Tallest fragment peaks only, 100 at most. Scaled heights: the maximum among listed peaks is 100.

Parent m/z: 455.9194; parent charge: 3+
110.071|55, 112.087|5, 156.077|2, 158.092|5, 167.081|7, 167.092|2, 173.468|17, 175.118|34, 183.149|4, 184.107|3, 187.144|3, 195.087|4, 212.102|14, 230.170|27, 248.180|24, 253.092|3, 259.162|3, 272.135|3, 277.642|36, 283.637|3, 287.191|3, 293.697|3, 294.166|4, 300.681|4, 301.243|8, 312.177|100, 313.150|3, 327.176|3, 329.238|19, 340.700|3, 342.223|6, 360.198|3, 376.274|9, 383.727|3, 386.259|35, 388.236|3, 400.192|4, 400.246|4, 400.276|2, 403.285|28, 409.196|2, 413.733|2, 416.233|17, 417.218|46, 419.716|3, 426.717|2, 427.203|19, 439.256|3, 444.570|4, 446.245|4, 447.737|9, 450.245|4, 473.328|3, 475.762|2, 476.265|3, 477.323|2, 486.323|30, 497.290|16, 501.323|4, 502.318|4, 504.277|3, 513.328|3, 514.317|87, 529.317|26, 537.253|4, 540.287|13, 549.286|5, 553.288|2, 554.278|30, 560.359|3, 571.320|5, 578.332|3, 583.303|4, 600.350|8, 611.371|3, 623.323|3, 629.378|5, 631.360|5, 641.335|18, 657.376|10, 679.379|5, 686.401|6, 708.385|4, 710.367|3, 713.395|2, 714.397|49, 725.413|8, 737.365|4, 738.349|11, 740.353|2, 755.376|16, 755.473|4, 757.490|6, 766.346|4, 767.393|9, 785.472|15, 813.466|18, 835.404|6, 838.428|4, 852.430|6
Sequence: [TMT6plex]-VGQPNTIDHR (confidence 99%)
Modifications: a TMT 6/10/11-plex tag on the N-terminus
Monoisotopic mass: 1364.7364 Da
Backbone bonds with an ion: 9 of 9
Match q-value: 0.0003
Stretches of unproven order: none
Peak labels: 110.071 imm H; 112.087 imm R-NH3; 158.092 y1-NH3; 175.118 y1; 184.107 int. PN-CO; 212.102 int. PN; 230.170 cleaved tag; 253.092 int. DH; 294.166 y2-H2O; 301.243 a1; 312.177 y2; 313.150 int. PNT; 329.238 b1; 386.259 b2; 409.196 y3-H2O; 426.717 y7^2; 427.203 y3; 450.245 parent-NH3^3; 486.323 a3; 497.290 b3-NH3; 514.317 b3; 540.287 y4; 611.371 b4; 623.323 y5-H2O; 641.335 y5; 708.385 b5-NH3; 725.413 b5; 737.365 y6-H2O; 738.349 y6-NH3; 755.376 y6; 835.404 y7-NH3; 852.430 y7

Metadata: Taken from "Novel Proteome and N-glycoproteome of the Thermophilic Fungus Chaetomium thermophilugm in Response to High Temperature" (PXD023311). Sample origin: Thermochaetoides thermophila. Experimental condition: strain: CGMCC 3.17990; material: mycelium; medium: CCM medium; time: 3 days growth; temperature: 30, 50 and 55 °C mixed in one TMT set; fraction: 17. The sample was digested using trypsin. Measured on Q Exactive Plus (HCD).